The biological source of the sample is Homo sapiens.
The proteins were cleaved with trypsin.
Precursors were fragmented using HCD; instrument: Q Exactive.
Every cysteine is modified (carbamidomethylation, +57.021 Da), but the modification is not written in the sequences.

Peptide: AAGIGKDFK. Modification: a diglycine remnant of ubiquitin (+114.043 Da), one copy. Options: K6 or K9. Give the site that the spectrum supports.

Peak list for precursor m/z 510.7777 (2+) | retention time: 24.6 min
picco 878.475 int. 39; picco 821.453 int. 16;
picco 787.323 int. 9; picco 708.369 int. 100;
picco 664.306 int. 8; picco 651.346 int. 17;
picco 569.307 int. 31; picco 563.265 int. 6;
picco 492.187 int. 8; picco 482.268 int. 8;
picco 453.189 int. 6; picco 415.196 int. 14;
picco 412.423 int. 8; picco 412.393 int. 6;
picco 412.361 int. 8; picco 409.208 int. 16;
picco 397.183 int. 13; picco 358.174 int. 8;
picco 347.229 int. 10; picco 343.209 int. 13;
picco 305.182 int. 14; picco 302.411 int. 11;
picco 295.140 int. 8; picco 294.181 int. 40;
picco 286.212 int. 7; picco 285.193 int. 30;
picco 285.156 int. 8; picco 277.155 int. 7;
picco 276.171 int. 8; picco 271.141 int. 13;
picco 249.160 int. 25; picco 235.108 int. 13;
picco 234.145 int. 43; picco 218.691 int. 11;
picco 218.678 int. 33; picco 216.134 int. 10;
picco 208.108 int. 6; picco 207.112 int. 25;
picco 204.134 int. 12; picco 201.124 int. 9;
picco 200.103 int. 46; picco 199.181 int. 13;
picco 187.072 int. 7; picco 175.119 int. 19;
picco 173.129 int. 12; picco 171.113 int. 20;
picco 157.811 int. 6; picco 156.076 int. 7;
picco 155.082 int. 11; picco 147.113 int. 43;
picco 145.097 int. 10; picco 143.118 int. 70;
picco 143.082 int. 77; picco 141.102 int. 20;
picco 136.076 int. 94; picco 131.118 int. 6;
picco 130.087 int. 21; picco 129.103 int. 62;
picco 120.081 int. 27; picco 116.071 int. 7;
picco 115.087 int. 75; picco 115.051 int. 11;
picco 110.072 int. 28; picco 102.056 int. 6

K6 fits y1 at 147.113, y2 at 294.181 and y3 at 409.208; the alternative, K9, fails to. Result: site K6, AAGIGK(gg)DFK.

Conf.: almost certain
Marked peaks: 147.113: y1, 294.181: y2, 409.208: y3, 651.346: y4, 708.369: y5, 821.453: y6, 878.475: y7, 143.082: b2, 200.103: b3, 129.103: y1-H2O, 130.087: y1-NH3, 276.171: y2-H2O, 277.155: y2-NH3, 115.087: a2, 415.196: internal-GK(gg)D, 120.081: immonium F